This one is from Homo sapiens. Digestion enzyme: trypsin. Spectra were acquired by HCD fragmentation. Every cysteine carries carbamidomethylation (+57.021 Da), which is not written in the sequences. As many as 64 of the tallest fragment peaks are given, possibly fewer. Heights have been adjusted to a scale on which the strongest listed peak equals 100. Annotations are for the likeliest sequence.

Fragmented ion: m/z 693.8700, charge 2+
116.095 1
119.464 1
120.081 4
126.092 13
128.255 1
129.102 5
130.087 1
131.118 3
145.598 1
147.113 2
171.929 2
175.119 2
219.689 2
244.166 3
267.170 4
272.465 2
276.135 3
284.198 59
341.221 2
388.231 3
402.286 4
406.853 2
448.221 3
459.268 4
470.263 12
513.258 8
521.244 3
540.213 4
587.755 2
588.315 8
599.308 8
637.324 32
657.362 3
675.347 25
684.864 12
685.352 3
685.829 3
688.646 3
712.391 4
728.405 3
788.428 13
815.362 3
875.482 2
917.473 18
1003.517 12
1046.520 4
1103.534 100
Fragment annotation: 175.12 = y1, 388.23 = y3, 459.27 = y4, 588.32 = y5, 675.35 = y6, 788.43 = y7, 917.47 = y8, 1046.52 = y9, 1103.53 = y10, 284.20 = b2, 341.22 = b3, 470.26 = b4, 599.31 = b5, 712.39 = b6, 267.17 = b2-NH3, 684.86 = p-H2O++, 685.35 = p-NH3++
Top candidate: [Acetyl]-IKGEELSEANVR
Probability: 0.75
Other possibilities: IK[Acetyl]GEELSEANVR, 0.15
Observed mass: 1385.725 Da